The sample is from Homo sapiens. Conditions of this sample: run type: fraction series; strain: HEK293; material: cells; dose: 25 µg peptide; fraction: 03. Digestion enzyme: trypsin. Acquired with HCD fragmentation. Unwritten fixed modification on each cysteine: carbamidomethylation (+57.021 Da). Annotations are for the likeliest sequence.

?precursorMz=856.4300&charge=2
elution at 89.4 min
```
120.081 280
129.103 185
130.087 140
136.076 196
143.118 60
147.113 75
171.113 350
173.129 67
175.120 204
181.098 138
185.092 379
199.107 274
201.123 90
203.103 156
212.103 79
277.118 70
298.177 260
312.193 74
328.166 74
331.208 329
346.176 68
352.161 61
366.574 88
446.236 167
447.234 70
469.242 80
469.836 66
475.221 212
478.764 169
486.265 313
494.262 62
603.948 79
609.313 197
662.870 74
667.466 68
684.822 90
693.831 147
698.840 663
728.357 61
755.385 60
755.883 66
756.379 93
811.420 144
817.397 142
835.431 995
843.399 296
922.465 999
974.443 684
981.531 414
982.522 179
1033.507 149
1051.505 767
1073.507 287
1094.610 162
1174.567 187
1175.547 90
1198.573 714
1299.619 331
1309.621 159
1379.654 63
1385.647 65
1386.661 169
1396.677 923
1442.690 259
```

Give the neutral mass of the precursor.
1710.845 Da, found by subtracting 1.00728 from the m/z and multiplying the difference by 2.

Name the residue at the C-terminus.
R, that is, arginine.

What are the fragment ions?
175.120 y1 +R, 835.431 y7, 922.465 y8 +S, 1051.505 y9 +Q[+0.9840], 1198.573 y10 +F, 1299.619 y11 +T, 1396.677 y12 +P, 698.840 y12++, 755.385 y13++ +L, 203.103 b2 +TT, 1033.507 y9-H2O, 1379.654 y12-NH3, 185.092 b2-H2O, 298.177 b3-H2O, 171.113 int(PT-CO), 173.129 int(VT-CO), 181.098 int(PT-H2O), 199.107 int(PT), 201.123 int(VT), 277.118 int(FQ[+0.9840]), 312.193 int(TLP), 328.166 int(PTF-H2O), 346.176 int(PTF), 475.221 int(PTFQ[+0.9840]), 120.081 imm F, 755.883 y13++ 13C, 756.379 y13++ 13C2

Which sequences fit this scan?
TTLPTFQ[+0.9840]SPEFSVTR
Reliability: firm, 99%
Runners-up: -

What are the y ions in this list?
y1, y7, y8, y9, y10, y11, y12 and y13.

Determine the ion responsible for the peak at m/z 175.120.
The signal at m/z 175.120 corresponds to y1, namely the last residue (R), charge 1+.

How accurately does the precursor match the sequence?
Calc. m/z 856.4305, error -0.6 ppm.